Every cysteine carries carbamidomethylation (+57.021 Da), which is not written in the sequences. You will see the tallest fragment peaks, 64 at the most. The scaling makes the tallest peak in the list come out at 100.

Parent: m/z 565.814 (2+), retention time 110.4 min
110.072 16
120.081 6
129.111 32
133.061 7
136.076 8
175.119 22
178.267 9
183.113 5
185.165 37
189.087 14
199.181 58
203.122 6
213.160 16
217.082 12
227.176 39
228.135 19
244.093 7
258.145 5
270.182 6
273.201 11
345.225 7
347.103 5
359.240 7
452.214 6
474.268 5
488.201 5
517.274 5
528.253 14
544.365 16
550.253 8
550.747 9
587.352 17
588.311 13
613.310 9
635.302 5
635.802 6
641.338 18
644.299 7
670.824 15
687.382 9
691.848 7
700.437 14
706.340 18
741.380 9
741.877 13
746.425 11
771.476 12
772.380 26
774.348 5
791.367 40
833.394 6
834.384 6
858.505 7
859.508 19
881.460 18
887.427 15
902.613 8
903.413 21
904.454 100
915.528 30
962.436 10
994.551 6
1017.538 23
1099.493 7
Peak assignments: 904.454 -> y7 | 199.181 -> a2 | 791.367 -> y6 | 227.176 -> b2 | 1017.538 -> y8 | 887.427 -> y7-NH3 | 133.061 -> y1 | 244.093 -> y2-H2O | 644.299 -> y5 | 120.081 -> imm. F | 488.201 -> y4 | 774.348 -> y6-NH3
Suggested sequence: ILLFRPEEN
Reliability: 99%
Chemical formula: C52H83N13O15
Calculated mass: 1129.6132 Da
Explained intensity: 33%
Cleavages seen: 6 of 8
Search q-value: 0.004
Protein match: Branched-chain-amino-acid aminotransferase (ilvE2, Q2K6N6)
Protein positions: 92-100
Species: Rhizobium etli
Stretches of unproven order: P6-E8

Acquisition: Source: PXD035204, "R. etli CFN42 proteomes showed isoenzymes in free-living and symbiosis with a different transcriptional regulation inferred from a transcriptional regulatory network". Sample species: Rhizobium etli CFN 42. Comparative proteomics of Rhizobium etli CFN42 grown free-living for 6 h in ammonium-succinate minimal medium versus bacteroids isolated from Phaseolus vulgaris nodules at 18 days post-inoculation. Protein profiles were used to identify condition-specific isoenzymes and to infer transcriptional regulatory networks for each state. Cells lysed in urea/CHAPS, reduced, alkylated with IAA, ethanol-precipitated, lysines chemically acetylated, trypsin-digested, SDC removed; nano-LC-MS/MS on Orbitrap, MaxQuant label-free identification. Sample conditions: strain: CFN42; material: free-living cells; setting: free-living culture; time: 6 h growth; medium: minimal medium with ammonium chloride and succinate. The protease used was trypsin. MS instrument: LTQ | fragmentation: HCD.